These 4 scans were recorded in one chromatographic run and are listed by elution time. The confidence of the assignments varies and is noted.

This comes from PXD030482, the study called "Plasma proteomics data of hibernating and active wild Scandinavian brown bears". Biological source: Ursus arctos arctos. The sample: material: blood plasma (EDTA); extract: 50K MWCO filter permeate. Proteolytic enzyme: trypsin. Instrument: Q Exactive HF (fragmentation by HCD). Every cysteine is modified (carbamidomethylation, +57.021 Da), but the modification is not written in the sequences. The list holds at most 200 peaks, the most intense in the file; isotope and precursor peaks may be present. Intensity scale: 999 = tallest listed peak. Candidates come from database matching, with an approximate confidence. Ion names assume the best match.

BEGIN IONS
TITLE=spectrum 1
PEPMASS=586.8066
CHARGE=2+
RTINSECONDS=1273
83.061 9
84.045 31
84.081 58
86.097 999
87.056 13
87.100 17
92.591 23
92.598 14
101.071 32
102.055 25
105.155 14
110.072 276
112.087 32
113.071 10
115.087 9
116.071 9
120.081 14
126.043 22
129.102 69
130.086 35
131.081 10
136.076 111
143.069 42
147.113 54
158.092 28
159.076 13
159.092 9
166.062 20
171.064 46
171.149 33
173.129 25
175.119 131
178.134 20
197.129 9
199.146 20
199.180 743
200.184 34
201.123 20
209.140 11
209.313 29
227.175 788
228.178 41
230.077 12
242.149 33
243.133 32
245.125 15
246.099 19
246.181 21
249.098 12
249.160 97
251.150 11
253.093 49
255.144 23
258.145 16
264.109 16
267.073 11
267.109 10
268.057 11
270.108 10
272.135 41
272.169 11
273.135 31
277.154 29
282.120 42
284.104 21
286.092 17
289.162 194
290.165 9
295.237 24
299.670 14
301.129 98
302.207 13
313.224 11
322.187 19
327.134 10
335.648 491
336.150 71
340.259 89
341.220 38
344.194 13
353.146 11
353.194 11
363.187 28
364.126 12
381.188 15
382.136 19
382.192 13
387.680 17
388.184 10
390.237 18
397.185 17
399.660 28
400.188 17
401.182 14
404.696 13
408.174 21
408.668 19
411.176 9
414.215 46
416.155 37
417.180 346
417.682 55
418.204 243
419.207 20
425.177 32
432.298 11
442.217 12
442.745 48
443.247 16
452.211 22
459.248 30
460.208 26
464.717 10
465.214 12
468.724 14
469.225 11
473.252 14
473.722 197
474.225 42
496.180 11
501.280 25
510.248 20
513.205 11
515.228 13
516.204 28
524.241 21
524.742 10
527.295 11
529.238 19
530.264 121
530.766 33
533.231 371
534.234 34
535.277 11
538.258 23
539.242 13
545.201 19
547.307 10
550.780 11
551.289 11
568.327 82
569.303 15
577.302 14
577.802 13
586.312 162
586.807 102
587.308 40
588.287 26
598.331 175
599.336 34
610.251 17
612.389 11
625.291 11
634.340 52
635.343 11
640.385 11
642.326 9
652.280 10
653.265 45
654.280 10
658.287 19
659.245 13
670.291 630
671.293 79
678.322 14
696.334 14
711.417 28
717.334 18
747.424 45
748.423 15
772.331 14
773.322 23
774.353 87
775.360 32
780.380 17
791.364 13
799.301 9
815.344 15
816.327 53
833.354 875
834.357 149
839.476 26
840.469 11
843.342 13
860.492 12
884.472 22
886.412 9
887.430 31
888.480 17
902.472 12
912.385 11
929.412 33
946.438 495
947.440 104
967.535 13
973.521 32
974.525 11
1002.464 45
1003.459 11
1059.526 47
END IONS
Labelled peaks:
* 84.045 = immonium E-H2O
* 86.097 = immonium L/I
* 87.056 = immonium N
* 87.100 = immonium L/I 13C
* 102.055 = immonium E
* 110.072 = immonium H
* 112.087 = immonium R-NH3
* 136.076 = immonium Y
* 158.092 = y1-NH3
* 175.119 = y1
* 199.180 = a2
* 200.184 = a2 13C
* 227.175 = b2
* 228.178 = b2 13C
* 249.160 = int IY-CO
* 253.093 = int HD
* 272.135 = y2-NH3
* 273.135 = int YH-CO
* 277.154 = int IY
* 289.162 = y2
* 290.165 = y2 13C
* 301.129 = int YH
* 327.134 = y5-NH3 2+
* 335.648 = y5 2+
* 336.150 = y5 2+ 13C
* 340.259 = b3
* 364.126 = int HDE-H2O
* 382.136 = int HDE
* 390.237 = int LIY
* 401.182 = y3-NH3
* 408.174 = y6-H2O 2+
* 408.668 = y6-NH3 2+
* 414.215 = int IYH
* 416.155 = int YHD
* 417.180 = y6 2+
* 417.682 = y6 2+ 13C
* 418.204 = y3
* 419.207 = y3 13C
* 464.717 = y7-H2O 2+
* 465.214 = y7-NH3 2+
* 473.722 = y7 2+
* 474.225 = y7 2+ 13C
* 496.180 = int HDEN
* 516.204 = y4-NH3
* 527.295 = int LIYH
* 529.238 = int IYHD
* 530.264 = y8 2+
* 530.766 = y8 2+ 13C
* 533.231 = y4
* 534.234 = y4 13C
* 545.201 = int YHDE
* 586.807 = parent 2+
* 587.308 = parent 2+ 13C
* 612.389 = a5
* 640.385 = b5
* 652.280 = y5-H2O
* 653.265 = y5-NH3
* 670.291 = y5
* 671.293 = y5 13C
* 815.344 = y6-H2O
* 816.327 = y6-NH3
* 833.354 = y6
* 834.357 = y6 13C
* 929.412 = y7-NH3
* 946.438 = y7
* 947.440 = y7 13C
* 1059.526 = y8
Candidate sequences:
  LLIYHDENR, probability 0.75
  anything else, probability 0.25

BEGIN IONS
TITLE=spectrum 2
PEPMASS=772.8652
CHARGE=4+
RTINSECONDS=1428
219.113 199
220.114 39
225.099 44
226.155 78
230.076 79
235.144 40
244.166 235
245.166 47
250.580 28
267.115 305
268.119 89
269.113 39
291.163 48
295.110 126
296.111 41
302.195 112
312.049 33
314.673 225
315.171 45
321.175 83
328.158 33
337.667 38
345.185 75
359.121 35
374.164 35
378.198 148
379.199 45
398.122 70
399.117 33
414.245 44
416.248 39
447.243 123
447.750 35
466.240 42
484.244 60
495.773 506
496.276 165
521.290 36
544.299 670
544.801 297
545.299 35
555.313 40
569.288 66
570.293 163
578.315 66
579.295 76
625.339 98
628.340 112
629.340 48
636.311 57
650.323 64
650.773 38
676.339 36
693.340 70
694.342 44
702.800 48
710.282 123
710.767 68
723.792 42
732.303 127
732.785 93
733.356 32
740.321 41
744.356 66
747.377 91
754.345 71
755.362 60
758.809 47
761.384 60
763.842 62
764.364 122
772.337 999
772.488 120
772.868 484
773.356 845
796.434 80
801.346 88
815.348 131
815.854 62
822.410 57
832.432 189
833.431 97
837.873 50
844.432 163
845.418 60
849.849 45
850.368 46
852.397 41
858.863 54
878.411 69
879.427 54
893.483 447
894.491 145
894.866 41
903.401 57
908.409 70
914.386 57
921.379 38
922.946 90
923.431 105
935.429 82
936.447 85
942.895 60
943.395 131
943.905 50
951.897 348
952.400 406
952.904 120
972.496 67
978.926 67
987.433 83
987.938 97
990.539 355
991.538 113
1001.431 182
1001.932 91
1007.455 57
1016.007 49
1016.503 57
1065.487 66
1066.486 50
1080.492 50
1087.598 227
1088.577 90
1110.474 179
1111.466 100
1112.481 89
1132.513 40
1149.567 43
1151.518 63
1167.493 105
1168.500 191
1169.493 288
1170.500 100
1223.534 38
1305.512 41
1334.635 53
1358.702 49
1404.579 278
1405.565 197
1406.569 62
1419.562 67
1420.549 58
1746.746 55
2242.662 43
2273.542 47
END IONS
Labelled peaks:
* 226.155 = y2-H2O
* 230.076 = b2
* 244.166 = y2
* 245.166 = y2 13C
* 359.121 = b3
* 379.199 = int PPPS
* 399.117 = b4-NH3
* 447.243 = y9 2+
* 484.244 = int PLSEG
* 495.773 = y10 2+
* 496.276 = y10 2+ 13C
* 544.299 = y11 2+
* 544.801 = y11 2+ 13C
* 545.299 = y11 2+ 13C2
* 710.282 = b12 2+
* 758.809 = b13 2+
* 772.868 = parent 4+
* 796.434 = y8
* 815.348 = b14 2+
* 815.854 = b14 2+ 13C
* 858.863 = b15 2+
* 893.483 = y9
* 894.491 = y9 13C
* 914.386 = b16-H2O 2+
* 942.895 = b17-H2O 2+
* 943.395 = b17-NH3 2+
* 951.897 = b17 2+
* 952.400 = b17 2+ 13C
* 952.904 = b17 2+ 13C2
* 990.539 = y10
* 991.538 = y10 13C
* 1001.431 = b18 2+
* 1001.932 = b18 2+ 13C
* 1087.598 = y11
* 1305.512 = b11
* 1419.562 = b12
Candidate sequences:
  N(deam)NEGTYYTSHHNPLSEGVPPPSASHVAPK, probability 0.45
  NN(deam)EGTYYTSHHNPLSEGVPPPSASHVAPK, probability 0.40
  anything else, probability 0.15
Localization is not certain.

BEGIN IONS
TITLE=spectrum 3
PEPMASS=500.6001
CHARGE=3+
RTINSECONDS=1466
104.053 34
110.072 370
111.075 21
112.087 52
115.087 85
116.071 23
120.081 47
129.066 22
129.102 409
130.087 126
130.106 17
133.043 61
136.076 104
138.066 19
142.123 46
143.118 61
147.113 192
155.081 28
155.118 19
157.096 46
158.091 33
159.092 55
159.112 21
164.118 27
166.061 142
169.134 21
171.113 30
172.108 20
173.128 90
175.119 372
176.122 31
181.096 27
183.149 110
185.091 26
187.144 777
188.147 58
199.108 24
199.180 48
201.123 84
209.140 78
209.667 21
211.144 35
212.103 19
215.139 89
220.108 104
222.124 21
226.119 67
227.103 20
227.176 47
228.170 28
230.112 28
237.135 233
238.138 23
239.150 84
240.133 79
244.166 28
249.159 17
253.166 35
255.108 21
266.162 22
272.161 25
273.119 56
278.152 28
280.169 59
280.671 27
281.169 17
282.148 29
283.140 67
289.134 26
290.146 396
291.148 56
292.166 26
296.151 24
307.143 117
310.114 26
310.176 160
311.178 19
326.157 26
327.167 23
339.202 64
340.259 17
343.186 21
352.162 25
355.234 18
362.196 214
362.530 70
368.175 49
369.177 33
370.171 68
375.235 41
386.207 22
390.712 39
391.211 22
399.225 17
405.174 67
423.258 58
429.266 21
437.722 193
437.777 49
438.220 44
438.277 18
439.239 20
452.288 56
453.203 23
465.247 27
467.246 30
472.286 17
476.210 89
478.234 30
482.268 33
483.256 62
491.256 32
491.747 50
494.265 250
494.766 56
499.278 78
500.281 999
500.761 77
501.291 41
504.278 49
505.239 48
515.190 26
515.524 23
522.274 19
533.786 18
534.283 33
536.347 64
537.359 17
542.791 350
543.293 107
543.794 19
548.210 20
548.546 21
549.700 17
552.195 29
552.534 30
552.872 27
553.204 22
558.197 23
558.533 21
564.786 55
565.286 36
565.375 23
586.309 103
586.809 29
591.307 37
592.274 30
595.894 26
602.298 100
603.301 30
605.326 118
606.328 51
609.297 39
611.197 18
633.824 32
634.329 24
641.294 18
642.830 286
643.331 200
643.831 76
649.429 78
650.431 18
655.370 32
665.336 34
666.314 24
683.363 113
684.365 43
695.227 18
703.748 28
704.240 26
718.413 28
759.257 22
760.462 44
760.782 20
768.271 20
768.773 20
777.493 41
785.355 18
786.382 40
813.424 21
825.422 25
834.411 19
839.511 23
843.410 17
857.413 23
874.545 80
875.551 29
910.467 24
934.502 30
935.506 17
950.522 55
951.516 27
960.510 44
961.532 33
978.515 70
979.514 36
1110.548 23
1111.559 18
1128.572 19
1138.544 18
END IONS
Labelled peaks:
* 112.087 = immonium R-NH3
* 129.102 = y1-H2O
* 130.087 = y1-NH3
* 130.106 = y1-H2O 13C
* 133.043 = immonium C(cam)
* 147.113 = y1
* 159.092 = immonium W
* 187.144 = a2
* 188.147 = a2 13C
* 215.139 = b2
* 244.166 = a3
* 272.161 = b3
* 289.134 = y2-H2O
* 307.143 = y2
* 494.265 = parent-H2O 3+
* 499.278 = int GVWR
* 500.281 = int GVWR 13C
* 505.239 = y4
* 564.786 = y9 2+
* 565.286 = y9 2+ 13C
* 602.298 = y5
* 603.301 = y5 13C
* 633.824 = y11-H2O 2+
* 634.329 = y11-H2O 2+ 13C
* 642.830 = y11 2+
* 643.331 = y11 2+ 13C
* 643.831 = y11 2+ 13C2
* 786.382 = y7
* 1110.548 = y9-H2O
* 1111.559 = y9-H2O 13C
* 1128.572 = y9
Candidate sequences:
  TIGVWRPSPPTCK at M+1, probability 0.99
Chemical formula: C67H107N19O18S

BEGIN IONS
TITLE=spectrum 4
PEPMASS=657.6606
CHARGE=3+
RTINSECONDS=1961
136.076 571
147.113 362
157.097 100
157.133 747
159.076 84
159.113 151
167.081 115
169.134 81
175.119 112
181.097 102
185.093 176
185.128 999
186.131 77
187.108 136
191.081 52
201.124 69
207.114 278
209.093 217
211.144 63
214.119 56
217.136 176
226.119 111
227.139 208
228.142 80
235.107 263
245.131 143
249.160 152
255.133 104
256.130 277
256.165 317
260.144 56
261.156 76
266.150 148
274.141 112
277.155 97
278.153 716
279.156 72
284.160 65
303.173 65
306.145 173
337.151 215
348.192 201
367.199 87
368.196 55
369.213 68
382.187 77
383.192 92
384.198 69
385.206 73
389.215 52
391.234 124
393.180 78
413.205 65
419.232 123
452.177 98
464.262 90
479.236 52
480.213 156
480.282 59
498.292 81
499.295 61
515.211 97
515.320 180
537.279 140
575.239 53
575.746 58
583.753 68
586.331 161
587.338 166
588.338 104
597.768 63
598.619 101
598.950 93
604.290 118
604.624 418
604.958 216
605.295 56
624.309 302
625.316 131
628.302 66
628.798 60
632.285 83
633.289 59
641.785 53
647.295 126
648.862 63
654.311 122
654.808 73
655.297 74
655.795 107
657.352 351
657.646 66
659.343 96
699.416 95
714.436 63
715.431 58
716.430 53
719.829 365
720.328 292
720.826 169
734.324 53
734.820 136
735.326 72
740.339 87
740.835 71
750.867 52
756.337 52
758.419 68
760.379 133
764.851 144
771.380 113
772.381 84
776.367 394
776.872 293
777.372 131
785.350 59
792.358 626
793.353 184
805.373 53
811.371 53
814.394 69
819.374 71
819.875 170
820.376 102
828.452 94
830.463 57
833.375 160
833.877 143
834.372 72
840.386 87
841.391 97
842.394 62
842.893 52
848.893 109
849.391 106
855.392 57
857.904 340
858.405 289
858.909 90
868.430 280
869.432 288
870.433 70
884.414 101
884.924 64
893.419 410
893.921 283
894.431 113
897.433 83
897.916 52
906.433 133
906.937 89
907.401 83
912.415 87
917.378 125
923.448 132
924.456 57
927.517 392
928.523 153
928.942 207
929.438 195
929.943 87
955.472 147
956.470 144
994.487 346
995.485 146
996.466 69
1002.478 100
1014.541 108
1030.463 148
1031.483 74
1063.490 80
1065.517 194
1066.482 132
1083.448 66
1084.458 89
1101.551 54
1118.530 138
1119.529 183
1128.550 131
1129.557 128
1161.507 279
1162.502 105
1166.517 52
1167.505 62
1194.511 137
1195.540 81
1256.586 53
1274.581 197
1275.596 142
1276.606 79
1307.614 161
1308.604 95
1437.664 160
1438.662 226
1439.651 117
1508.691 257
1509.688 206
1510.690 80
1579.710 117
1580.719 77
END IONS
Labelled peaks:
* 136.076 = immonium Y
* 147.113 = y1
* 157.133 = a2
* 185.128 = b2
* 186.131 = b2 13C
* 256.165 = b3
* 260.144 = y2-H2O
* 278.153 = y2
* 279.156 = y2 13C
* 306.145 = int AAY
* 348.192 = int AYL
* 391.234 = a4
* 393.180 = y3
* 419.232 = b4
* 479.236 = int AYLM
* 480.213 = y4
* 515.211 = int PSQSD
* 597.768 = y10 2+
* 654.311 = y11 2+
* 654.808 = y11 2+ 13C
* 719.829 = y12 2+
* 720.328 = y12 2+ 13C
* 720.826 = y12 2+ 13C2
* 758.419 = b7-H2O
* 776.367 = y13 2+
* 776.872 = y13 2+ 13C
* 777.372 = y13 2+ 13C2
* 792.358 = y7
* 848.893 = y14-H2O 2+
* 849.391 = y14-H2O 2+ 13C
* 857.904 = y14 2+
* 858.405 = y14 2+ 13C
* 858.909 = y14 2+ 13C2
* 884.414 = y15-H2O 2+
* 893.419 = y15 2+
* 893.921 = y15 2+ 13C
* 894.431 = y15 2+ 13C2
* 912.415 = b16 2+
* 928.942 = y16 2+
* 929.438 = y16 2+ 13C
* 929.943 = y16 2+ 13C2
* 1063.490 = y9
* 1194.511 = y10
* 1307.614 = y11
* 1438.662 = y12
Candidate sequences:
  LAAYLMLMRDPSQSDMK at M+1, probability 0.90
Chemical formula: C84H140N22O26S3